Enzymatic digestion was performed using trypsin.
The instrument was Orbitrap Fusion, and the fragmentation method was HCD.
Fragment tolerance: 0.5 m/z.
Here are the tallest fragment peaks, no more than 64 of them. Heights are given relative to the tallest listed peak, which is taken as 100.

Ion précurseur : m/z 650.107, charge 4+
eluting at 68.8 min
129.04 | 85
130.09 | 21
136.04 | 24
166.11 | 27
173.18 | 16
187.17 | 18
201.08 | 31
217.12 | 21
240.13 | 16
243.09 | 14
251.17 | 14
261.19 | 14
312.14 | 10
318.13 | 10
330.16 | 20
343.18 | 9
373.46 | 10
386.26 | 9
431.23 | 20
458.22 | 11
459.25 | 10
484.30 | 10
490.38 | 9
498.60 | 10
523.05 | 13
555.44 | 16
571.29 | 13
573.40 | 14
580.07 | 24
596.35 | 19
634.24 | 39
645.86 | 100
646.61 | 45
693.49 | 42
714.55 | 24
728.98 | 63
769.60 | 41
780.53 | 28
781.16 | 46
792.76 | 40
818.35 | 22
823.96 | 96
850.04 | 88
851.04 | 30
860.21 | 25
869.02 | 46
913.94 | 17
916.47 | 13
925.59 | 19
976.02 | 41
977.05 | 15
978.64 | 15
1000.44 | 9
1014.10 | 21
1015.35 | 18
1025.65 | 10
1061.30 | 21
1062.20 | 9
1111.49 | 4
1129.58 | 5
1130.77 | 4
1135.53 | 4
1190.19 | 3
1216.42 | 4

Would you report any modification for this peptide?
Yes. Modification list: oxidation on M4.

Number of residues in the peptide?
The peptide has 24 residues.

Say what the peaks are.
m/z 431.23: y3 +KRK
m/z 916.47: y8
m/z 634.24: y11++ +HNV
m/z 769.60: y14++ +SLA
m/z 869.02: y16++ +AQ
m/z 925.59: y17++ +L
m/z 976.02: y18++ +T
m/z 1025.65: y19++ +V
m/z 1061.30: y20++ +A
m/z 217.12: b2 +TD
m/z 330.16: b3 +L
m/z 129.04: y1-H2O
m/z 1111.49: y10-H2O
m/z 312.14: b3-H2O
m/z 645.86: p-H2O++++

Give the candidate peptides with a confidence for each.
TDLM(ox)AVTLAQSLAHNVGIISDKRK
ID confidence: 0.99
Competing matches: none

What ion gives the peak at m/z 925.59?
The identity of the m/z 925.59 peak is y17++: the last 17 residues (LAQSLAHNVGIISDKRK), charge 2+.

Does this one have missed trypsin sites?
It contains 2, located after K22 and R23.

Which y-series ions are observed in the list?
y3, y8, y11, y14, y16, y17, y18, y19 and y20.

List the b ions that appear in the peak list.
b2 and b3.